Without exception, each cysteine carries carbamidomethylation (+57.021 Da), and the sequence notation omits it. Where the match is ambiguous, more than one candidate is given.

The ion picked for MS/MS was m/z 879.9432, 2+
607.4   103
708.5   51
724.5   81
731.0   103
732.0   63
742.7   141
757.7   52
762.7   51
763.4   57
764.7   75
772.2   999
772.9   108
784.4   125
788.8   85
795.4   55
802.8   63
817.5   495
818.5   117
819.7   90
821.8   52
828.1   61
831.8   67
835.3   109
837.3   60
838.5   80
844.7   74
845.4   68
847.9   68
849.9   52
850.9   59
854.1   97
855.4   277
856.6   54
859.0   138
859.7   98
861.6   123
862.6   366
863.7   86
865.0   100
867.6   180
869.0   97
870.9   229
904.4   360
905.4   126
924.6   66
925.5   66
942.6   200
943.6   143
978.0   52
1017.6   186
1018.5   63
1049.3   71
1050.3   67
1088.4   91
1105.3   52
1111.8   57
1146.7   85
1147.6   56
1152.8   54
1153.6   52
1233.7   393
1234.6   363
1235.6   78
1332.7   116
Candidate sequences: {"SEPLVSELSPISESER": 0.99}
Elemental formula: C74H123N19O30
Theoretical neutral mass: 1757.8683 Da
Mass error: +2.0 ppm
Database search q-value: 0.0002
Protein: Beta-amylase (KP509_13G089300, A0A8T2TFH7)
Position in protein: 101-116
Neutral mass: 1757.872 Da
Residues the ladder does not order: S1-E2, P3-L4, P10-I11, S12-R16
Identified fragments: y5 (607.4); y7 (817.5); y8 (904.4); y9 (1017.6); y10 (1146.7); y11 (1233.7); y12 (1332.7); y14 2+ (772.2); b8 (855.4); b9 (942.6); b11 (1152.8); b7-H2O (724.5); b9-H2O (924.6); precursor-H2O 2+ (870.9); y7 iso1 (818.5); b8 iso1 (856.6); y8 iso1 (905.4); b9 iso1 (943.6); y9 iso1 (1018.5); y10 iso1 (1147.6); y11 iso1 (1234.6)

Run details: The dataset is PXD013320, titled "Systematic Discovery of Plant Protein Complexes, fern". The sample was prepared from Ceratopteris richardii. Sample conditions: run type: fraction series; material: frond extract; extract: native extract, size exclusion chromatography. The digestion used trypsin. Measured on Orbitrap Fusion. Fragments were measured at unit resolution, so match them within 0.5 m/z.